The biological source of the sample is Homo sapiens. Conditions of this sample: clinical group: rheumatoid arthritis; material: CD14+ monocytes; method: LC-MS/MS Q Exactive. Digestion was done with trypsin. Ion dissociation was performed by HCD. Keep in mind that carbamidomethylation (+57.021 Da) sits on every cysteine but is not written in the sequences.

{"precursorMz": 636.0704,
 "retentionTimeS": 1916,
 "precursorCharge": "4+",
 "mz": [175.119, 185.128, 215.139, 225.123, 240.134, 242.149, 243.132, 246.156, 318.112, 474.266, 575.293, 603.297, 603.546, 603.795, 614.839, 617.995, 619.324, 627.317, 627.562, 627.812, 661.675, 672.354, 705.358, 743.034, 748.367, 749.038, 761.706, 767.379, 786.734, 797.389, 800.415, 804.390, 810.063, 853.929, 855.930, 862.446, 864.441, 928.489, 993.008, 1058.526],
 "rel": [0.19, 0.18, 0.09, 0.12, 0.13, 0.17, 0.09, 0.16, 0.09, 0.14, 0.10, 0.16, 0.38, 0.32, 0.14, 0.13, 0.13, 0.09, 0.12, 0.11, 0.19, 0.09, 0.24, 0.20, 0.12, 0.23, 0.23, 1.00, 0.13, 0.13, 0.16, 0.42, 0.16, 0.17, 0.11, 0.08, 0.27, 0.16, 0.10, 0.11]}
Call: LQGEMMKLSEENRHLRDEGLR [very likely]
Mods: none; Calculated monoisotopic mass: 2540.2588 Da; Intensity explained: 41%; Bonds covered: 9 of 20; Protein's organism: Homo sapiens; Order not fixed by the main ion series: L8-D17, E18-L20
Annotation: 175.119 -> y1, 225.123 -> b2-NH3, 242.149 -> b2, 318.112 -> int. GEM, 474.266 -> y4, 575.293 -> y14^3+, 617.995 -> y15^3+, 661.675 -> y16^3+, 705.358 -> y17^3+, 748.367 -> y18^3+, 767.379 -> y19^3+, 797.389 -> y13-NH3^2+, 810.063 -> y20^3+, 853.929 -> y14-NH3^2+, 862.446 -> y14^2+